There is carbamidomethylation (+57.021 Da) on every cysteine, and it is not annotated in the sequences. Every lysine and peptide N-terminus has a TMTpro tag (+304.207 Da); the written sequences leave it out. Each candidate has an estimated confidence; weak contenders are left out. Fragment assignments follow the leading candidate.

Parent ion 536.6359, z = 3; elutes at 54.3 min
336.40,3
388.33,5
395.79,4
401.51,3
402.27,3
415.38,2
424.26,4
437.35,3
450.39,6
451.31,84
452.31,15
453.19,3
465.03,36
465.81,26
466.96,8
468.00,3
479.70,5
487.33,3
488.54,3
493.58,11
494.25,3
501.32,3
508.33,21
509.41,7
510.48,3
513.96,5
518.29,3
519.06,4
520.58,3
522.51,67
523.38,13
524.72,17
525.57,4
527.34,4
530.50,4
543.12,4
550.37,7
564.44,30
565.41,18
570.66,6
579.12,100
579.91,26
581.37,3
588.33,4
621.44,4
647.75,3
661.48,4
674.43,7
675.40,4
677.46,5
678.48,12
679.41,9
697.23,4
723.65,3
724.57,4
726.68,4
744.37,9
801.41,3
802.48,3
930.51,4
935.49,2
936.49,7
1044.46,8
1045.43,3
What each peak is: {"b(7)²⁺": 579.12, "y(1)": 451.31, "b(6)²⁺": 522.51, "y(2)": 564.44, "y(1) M+1": 452.31, "y(3)": 678.48, "b(3)": 744.37, "b(6)": 1044.46, "b(5)": 930.51, "b(2)": 581.37, "b(4)": 801.41, "b(6) M+1": 1045.43}
Peptide matches:
* EFYGENIK (99%)
Mods: only the fixed ones; Protein match: Aldehyde dehydrogenase family 3 member A2 (ALDH3A2, P51648); Position in protein: 267-274; Species: Homo sapiens; Order not shown by the fragments: E1-F2

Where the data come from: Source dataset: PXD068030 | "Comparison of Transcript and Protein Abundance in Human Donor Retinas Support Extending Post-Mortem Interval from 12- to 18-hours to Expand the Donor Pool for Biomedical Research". Material from Homo sapiens was analysed. The sample: material: retina (macular punch inferior to fovea); mixed in multiplex: post-mortem interval 12 h and 18 h, 7 donors; fraction: high pH fraction 24% acetonitrile. Protein cleavage by trypsin. MS2 spectra: CID, acquired on Orbitrap Eclipse. Fragment m/z values are accurate only to about 0.5.